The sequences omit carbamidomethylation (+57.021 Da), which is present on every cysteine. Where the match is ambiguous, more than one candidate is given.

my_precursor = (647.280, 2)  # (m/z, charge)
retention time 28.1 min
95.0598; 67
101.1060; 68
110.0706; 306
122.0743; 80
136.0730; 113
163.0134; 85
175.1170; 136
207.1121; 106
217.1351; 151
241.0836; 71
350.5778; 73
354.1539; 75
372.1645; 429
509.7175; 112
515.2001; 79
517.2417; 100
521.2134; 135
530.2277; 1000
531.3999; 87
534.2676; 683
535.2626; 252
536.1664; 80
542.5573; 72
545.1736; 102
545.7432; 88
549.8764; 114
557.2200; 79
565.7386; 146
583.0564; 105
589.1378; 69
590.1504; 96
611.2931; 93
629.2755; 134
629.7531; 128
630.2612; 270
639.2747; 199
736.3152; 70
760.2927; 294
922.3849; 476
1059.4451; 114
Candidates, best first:
  YAHGESDPFDR, 99%
Molecular formula: C56H76N16O20 | Explained intensity: 61% | Cleavages seen: 6 of 10 | Protein match: 4Fe-4S dicluster domain-containing protein (hdrD, I3R150) | Organism: Haloferax mediterranei | Order not fixed by the main ion series: G4-E5, S6-D7, P8-D10
Fragment annotation:
y1 +R	175.1170
y4 +PFD	534.2676
y6 +SD	736.3152
y8 +GE	922.3849
y9 +H	1059.4451
y9 2+	530.2277
y10 2+ +A	565.7386
b3 +YAH	372.1645
b7	760.2927
y4-NH3	517.2417
y9-H2O 2+	521.2134
y10-NH3 2+	557.2200
b3-H2O	354.1539
a2	207.1121
immonium H	110.0706
immonium Y	136.0730

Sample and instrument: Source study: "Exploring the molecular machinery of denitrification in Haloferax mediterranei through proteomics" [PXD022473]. The sample under study is from Haloferax mediterranei ATCC 33500. Sample details: strain: R-4 (ATCC 33500); material: membrane fraction (detergent micelles); genotype: wild type; treatment: anaerobic with 50 mM nitrate (denitrifying); time: 6 days anaerobic incubation; medium: 20% salt water with 0.5% yeast extract; extract: Triton X-100 solubilised membrane proteins; method: reversed-phase peptide LC, positive ESI QTOF, Auto MS/MS. Peptides were generated by digestion with trypsin. Tandem mass spectra were obtained by CID.